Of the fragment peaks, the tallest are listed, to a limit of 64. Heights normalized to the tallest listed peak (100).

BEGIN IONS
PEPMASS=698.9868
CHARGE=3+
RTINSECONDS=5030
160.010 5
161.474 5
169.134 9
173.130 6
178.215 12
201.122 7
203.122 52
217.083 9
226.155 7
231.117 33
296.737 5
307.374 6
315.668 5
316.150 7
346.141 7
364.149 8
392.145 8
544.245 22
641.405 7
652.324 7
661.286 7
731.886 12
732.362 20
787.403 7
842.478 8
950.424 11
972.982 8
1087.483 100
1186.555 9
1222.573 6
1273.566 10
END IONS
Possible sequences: {"VMVTDFESVPEEDGTRFH": "60%"}
Observed mass: 2093.939 Da
Matched peaks: internal VT-CO (173.130) | internal VT (201.122) | a2 (203.122) | internal TD (217.083) | b2 (231.117) | internal VTD (316.150) | internal TDF-H2O (346.141) | internal TDF (364.149) | internal DFE (392.145) | y9^2+ (544.245) | y9 (1087.483) | y10 (1186.555)

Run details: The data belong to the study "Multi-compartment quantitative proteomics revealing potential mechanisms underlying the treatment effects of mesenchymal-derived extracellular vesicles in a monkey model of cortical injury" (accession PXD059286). The sample was obtained from Macaca mulatta. Enzyme: trypsin. Data were collected with HCD fragmentation on Orbitrap Fusion Lumos.